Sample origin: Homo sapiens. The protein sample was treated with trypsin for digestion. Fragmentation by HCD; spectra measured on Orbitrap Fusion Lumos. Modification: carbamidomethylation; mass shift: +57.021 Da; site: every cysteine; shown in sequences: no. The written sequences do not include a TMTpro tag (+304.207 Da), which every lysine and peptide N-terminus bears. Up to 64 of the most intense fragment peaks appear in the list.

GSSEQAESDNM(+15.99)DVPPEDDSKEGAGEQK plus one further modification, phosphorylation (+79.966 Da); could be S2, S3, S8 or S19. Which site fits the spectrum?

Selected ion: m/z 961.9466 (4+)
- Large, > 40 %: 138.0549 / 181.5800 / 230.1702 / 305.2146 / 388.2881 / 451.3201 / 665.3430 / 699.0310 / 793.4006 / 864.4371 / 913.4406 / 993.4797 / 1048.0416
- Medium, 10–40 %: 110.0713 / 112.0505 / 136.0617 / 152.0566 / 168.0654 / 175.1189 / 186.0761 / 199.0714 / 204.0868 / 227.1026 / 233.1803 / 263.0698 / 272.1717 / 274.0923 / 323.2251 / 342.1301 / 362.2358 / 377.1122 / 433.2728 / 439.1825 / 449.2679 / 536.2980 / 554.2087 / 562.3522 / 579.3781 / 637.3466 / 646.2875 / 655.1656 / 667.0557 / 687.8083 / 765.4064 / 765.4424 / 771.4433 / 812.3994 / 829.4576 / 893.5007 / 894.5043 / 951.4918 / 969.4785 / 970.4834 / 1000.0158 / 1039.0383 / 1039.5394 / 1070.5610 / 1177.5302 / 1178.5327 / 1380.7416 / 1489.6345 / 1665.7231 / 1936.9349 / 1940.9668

Agreement with b4 at 665.3430, b5 at 793.4006 and b6 at 864.4371 is found for S8 but not for S3. Checked against b4 at 665.3430, b5 at 793.4006 and b6 at 864.4371: S8 fits, no fit for S2. S8 accounts for y14+++ at 699.0310, y9++ at 771.4433 and y14++ at 1048.0416, which S19 cannot do. The location is S8: GSSEQAES(+79.97)DNM(+15.99)DVPPEDDSKEGAGEQK.

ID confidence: confident
Marked peaks:
mz,ion
227.1026,int(PE)
263.0698,int(M(+15.99)D)
305.2146,whole tag
342.1301,int(PED)
362.2358,b1
377.1122,int(DNM(+15.99))
439.1825,int(PPED)
449.2679,b2
451.3201,y1
536.2980,b3
554.2087,int(PPEDD)
562.3522,y2-NH3
579.3781,y2
637.3466,a4
665.3430,b4
699.0310,y14+++
765.4064,a5
765.4424,y4
771.4433,y9++
793.4006,b5
864.4371,b6
893.5007,y6
993.4797,b7
1039.0383,y14-H2O++
1039.5394,y14-NH3++
1048.0416,y14++
1177.5302,b9-H3PO4
1178.5327,b9-H3PO4 isotope